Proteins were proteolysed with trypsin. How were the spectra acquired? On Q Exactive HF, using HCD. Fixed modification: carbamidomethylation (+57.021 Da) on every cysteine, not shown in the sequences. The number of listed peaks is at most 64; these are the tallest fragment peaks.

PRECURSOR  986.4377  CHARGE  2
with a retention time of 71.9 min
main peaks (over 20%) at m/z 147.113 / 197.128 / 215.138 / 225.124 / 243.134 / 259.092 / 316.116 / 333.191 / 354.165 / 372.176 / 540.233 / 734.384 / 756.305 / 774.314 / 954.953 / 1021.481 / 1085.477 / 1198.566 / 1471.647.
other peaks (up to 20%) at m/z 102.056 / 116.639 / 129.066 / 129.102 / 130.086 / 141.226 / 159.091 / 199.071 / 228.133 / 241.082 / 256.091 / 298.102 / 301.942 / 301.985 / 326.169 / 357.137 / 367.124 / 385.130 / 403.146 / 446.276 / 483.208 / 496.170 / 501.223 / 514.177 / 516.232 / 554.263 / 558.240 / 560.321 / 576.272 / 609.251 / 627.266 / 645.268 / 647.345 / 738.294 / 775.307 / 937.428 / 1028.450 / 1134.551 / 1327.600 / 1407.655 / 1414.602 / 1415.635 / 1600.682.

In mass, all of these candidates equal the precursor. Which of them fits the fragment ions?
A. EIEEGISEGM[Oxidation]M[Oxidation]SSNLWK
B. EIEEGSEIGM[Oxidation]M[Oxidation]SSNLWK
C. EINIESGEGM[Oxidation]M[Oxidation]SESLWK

Option B.

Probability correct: 0.99
Fragment matches: 102.056 (a1), 129.102 (y1-H2O), 130.086 (y1-NH3), 147.113 (y1), 159.091 (imm. W), 215.138 (a2), 225.124 (b2-H2O), 228.133 (NL internal), 241.082 (EE-H2O internal), 243.134 (b2), 259.092 (EE internal), 298.102 (EEG-H2O internal), 316.116 (EEG internal), 333.191 (y2), 354.165 (b3-H2O), 372.176 (b3), 403.146 (EEGS internal), 446.276 (y3), 483.208 (b4-H2O), 501.223 (b4), 540.233 (b5-H2O), 558.240 (b5), 560.321 (y4), 627.266 (b6-H2O), 645.268 (b6), 647.345 (y5), 734.384 (y6), 756.305 (b7-H2O), 774.314 (b7), 1021.481 (y9-CH4SO), 1028.450 (y8), 1085.477 (y9), 1198.566 (y10), 1327.600 (y11), 1407.655 (y13-CH4SO), 1471.647 (y13), 1600.682 (y14)